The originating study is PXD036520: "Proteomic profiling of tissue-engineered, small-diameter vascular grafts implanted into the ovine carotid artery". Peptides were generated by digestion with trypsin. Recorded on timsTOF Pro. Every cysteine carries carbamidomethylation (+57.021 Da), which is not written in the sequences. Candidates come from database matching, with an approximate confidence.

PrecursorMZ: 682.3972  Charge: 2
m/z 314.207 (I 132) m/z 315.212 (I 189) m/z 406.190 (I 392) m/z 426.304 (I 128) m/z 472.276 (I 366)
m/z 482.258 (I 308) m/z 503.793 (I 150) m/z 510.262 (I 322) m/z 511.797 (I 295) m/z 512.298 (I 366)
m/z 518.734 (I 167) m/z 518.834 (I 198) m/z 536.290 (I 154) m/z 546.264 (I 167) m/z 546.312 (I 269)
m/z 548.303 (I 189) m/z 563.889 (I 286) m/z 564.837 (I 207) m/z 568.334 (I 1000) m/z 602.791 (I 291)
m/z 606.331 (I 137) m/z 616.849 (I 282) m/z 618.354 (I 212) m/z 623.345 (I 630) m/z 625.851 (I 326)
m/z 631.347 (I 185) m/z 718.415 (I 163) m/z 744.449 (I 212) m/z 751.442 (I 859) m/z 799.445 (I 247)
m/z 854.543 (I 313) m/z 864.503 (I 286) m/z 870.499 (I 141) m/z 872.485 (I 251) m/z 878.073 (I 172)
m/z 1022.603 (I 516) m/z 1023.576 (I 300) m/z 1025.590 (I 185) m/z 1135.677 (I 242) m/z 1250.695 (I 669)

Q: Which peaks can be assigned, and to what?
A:
| m/z | ion |
|---|---|
| 510.262 | y(4) |
| 623.345 | y(5) |
| 751.442 | y(6) |
| 864.503 | y(7) |
| 1022.603 | y(9) |
| 511.797 | y(9)²⁺ |
| 1135.677 | y(10) |
| 568.334 | y(10)²⁺ |
| 1250.695 | y(11) |
| 625.851 | y(11)²⁺ |
| 854.543 | b(8) |
| 616.849 | y(11)-H2O²⁺ |
| 482.258 | b(5)-H2O |
| 314.207 | a(3) |
| 512.298 | y(9)²⁺ M+1 |

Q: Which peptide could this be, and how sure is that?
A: IDLSAIKIEFSK
ID confidence: secure